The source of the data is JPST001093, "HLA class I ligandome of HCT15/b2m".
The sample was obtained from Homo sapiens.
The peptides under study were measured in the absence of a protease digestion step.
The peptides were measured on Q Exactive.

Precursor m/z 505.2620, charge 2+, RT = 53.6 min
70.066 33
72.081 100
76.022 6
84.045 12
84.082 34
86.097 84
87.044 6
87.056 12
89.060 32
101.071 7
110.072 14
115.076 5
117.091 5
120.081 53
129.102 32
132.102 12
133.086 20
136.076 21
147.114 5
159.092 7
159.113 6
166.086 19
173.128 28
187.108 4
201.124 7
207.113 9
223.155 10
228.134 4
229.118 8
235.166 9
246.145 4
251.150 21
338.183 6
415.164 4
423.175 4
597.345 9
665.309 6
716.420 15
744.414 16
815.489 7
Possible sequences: {"HLPDVCVNL": "95%"}
Mods: none
Theoretical neutral mass: 1008.5063 Da
Precursor error: +3.2 ppm
Backbone bonds with an ion: 4 of 8
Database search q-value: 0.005
Source protein: DNA-dependent protein kinase catalytic subunit (PRKDC, P78527)
Residues: 1394-1402
Taxon: Homo sapiens
Precursor neutral mass: 1008.509 Da
Order not fixed by the main ion series: H1-L2, P3-C6
Peak identities: 132.102: y1+ | 246.145: y2+ | 251.150: b2+ | 665.309: b6+ | 228.134: y2-H2O+ | 229.118: y2-NH3+ | 223.155: a2+ | 415.164: int PDVC | 70.066: Imm-P | 72.081: Imm-V | 86.097: Imm-L/I | 87.056: Imm-N | 110.072: Imm-H